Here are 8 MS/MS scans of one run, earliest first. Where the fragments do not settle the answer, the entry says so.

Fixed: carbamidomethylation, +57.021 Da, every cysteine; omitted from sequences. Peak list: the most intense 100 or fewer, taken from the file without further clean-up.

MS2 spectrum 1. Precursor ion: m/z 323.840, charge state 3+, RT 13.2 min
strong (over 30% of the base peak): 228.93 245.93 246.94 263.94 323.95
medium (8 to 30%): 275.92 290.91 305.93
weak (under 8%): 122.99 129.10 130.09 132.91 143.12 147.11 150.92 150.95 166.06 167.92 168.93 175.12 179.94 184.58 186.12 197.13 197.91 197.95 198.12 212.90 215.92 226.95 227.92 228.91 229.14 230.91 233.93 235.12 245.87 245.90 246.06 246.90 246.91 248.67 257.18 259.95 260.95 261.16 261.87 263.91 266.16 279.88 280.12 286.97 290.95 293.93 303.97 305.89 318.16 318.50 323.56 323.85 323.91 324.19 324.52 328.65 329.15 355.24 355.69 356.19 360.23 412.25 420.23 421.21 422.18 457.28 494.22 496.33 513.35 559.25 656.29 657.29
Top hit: KGKPHCSR
Confidence: 90%
Also possible: -
Identified fragments: 328.65: y5^2, 318.16: parent-NH3^3, 656.29: y5, 175.12: y1, 318.50: parent-NH3^3 13C, 421.21: y7^2, 422.18: y3, 186.12: b2, 329.15: y5^2 13C, 559.25: y4, 280.12: y4^2, 657.29: y5 13C, 266.16: b5-NH3^2

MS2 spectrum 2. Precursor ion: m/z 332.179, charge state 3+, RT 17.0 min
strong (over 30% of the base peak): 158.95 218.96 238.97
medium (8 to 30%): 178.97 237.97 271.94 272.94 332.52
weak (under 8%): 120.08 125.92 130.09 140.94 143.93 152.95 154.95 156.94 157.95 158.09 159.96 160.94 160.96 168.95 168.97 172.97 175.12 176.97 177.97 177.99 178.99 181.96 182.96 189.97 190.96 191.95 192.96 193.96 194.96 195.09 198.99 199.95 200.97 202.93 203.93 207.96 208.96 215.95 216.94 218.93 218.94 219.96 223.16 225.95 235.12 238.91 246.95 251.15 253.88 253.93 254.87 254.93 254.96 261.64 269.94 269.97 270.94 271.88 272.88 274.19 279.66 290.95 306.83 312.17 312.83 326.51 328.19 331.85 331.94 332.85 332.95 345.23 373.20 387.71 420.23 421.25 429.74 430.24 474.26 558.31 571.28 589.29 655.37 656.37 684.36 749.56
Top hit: TTHPHFVR
Confidence: 90%
Also possible: -
Identified fragments: 175.12: y1, 655.37: y5, 421.25: y3, 328.19: y5^2, 656.37: y5 13C, 558.31: y4, 158.09: y1-NH3, 312.17: a3, 279.66: y4^2, 120.08: imm. F, 274.19: y2

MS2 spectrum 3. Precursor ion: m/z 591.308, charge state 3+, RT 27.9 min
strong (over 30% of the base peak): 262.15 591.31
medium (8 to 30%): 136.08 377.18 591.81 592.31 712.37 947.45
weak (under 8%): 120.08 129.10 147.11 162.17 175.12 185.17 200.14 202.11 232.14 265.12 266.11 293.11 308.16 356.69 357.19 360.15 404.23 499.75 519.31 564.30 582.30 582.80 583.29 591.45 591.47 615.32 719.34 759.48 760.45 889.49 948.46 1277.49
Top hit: RFETANLDIPPANASR
Confidence: 90%
Also possible: -
Identified fragments: 591.31: parent^3, 262.15: y2, 947.45: b8, 712.37: y7, 175.12: y1, 120.08: imm. F, 948.46: b8 13C, 356.69: y7^2, 615.32: y6, 404.23: y8-H2O^2, 308.16: y6^2, 719.34: b6, 357.19: y7^2 13C

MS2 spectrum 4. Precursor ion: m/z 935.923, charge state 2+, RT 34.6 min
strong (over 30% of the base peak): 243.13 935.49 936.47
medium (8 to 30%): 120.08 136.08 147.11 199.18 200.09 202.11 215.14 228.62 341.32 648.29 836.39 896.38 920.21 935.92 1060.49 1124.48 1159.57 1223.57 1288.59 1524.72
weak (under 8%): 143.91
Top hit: IEFEEVDITM[Oxidation]SEEQR
Confidence: 90%
Also possible: -
Identified fragments: 243.13: b2, 1060.49: y9-CH4SO, 1124.48: y9, 1159.57: y10-CH4SO, 1223.57: b10, 935.92: parent^2, 648.29: b5, 896.38: y7, 215.14: a2, 120.08: imm. F

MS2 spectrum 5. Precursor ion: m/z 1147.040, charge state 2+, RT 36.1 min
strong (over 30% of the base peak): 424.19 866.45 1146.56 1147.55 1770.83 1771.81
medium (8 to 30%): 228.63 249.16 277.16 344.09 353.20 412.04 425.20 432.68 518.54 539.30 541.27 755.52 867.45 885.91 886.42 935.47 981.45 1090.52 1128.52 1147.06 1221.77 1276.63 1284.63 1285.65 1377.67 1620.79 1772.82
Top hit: YIM[Oxidation]VPSGNMGVFDPTEIHNR
Confidence: 90%
Also possible: -
Identified fragments: 866.45: y7, 424.19: b3, 1770.83: y16, 1284.63: y11, 867.45: y7 13C, 1128.52: y9, 885.91: y16^2, 886.42: y16^2 13C, 539.30: y4, 249.16: a2, 277.16: b2

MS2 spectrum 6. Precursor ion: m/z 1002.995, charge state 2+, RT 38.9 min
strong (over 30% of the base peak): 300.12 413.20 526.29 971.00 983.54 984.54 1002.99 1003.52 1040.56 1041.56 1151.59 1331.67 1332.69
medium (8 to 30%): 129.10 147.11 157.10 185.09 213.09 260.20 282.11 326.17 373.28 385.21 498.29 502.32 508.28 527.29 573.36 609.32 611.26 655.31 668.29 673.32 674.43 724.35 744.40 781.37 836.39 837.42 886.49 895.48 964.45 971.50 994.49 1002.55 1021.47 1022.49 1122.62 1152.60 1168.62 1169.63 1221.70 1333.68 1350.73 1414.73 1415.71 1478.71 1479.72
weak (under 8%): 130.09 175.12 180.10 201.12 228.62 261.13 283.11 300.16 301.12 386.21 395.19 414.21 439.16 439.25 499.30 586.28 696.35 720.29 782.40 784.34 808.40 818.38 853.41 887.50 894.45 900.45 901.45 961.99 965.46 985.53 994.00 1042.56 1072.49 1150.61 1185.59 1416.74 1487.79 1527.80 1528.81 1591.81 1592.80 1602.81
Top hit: [Acetyl]-M[Oxidation]NVDHEVNLLVEEIHR
Confidence: 90%
Also possible: -
Identified fragments: 971.00: parent-CH4SO^2, 1002.99: parent^2, 971.50: parent-CH4SO^2 13C, 744.40: y12^2, 1221.70: y10, 1122.62: y9, 994.49: parent-H2O^2 13C, 1350.73: y11, 895.48: y7, 994.00: parent-H2O^2, 1602.81: y13, 175.12: y1, 720.29: b6-CH4SO, 1487.79: y12

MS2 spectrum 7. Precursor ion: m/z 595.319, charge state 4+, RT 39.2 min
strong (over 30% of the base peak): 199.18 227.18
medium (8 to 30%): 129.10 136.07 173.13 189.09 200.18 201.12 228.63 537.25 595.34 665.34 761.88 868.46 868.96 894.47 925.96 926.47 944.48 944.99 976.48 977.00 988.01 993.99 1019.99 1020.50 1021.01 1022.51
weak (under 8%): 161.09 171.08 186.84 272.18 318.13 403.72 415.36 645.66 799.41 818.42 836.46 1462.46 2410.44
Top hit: LILSTDTLEELKEIDKGM[Oxidation]WK
Confidence: 90%
Also possible: -
Identified fragments: 199.18: a2, 227.18: b2, 1020.50: y17^2 13C, 1019.99: y17^2, 129.10: y1-H2O, 173.13: int(LS-CO), 976.48: y16^2, 944.99: y16-CH4SO^2 13C, 925.96: y15^2, 201.12: int(LS), 1022.51: y8, 868.46: y14^2, 665.34: y5, 200.18: a2 13C, 1021.01: y17^2 13C2, 988.01: y17-CH4SO^2, 189.09: int(ST), 868.96: y14^2 13C, 944.48: y16-CH4SO^2, 537.25: y4, 161.09: int(ST-CO), 171.08: int(ST-H2O), 318.13: int(TDT)

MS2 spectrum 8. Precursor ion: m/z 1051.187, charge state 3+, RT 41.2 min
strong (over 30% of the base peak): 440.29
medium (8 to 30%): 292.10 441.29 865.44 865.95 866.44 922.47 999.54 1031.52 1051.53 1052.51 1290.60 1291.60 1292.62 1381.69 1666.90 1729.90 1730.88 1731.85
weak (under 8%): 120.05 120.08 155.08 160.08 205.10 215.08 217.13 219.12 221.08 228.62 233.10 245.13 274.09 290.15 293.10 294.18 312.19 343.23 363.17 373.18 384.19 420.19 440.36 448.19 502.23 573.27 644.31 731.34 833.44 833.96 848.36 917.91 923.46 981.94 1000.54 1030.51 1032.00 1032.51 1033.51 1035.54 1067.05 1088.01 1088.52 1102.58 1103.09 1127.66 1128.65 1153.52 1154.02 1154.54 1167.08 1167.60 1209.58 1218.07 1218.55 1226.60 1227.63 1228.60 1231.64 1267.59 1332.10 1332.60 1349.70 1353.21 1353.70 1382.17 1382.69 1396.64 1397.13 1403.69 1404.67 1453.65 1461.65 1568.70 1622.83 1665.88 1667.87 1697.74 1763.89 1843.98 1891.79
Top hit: GSM[Oxidation]VGPFQEAAFALPVSGM[Oxidation]DKPVFTDPPVK
Confidence: 60%
Also possible: something else (40%)
Identified fragments: 440.29: y4, 441.29: y4 13C, 292.10: b3, 1291.60: b13-H2O, 1290.60: b25-NH3^2, 865.44: y16^2, 999.54: y9, 1729.90: y16, 1666.90: y16-CH4SO 13C, 120.08: imm. F, 274.09: b3-H2O, 373.18: int(PFQ), 1000.54: y9 13C, 343.23: y3, 384.19: b5-CH4SO, 448.19: b5, 1665.88: y16-CH4SO, 290.15: int(AAF), 1396.64: b27-NH3^2, 420.19: a5, 502.23: int(PFQE), 644.31: int(PFQEAA), 1127.66: y10, 1404.67: b14-H2O, 294.18: int(PPV), 833.44: y16-CH4SO^2, 293.10: b3 13C

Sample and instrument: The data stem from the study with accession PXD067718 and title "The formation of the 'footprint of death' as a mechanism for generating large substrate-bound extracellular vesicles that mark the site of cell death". Taxonomy: Homo sapiens. The study describes a substrate-bound membranous 'footprint of death' (FOOD) left by retracting apoptotic cells, which vesicularises into large extracellular vesicles. Label-free proteomics compared proteins in FOOD enriched in situ from A431 cells after apoptosis induction with proteins in apoptotic cells. Each sample was separated by gel electrophoresis into 10 bands analysed separately. Sample conditions: strain: A431; treatment: BH3-mimetic cocktail (ABT-737 plus S63845); dose: 2.5 µM ABT-737, 0.5 µM S63845. The protease here was trypsin. Setup: Orbitrap Eclipse, HCD.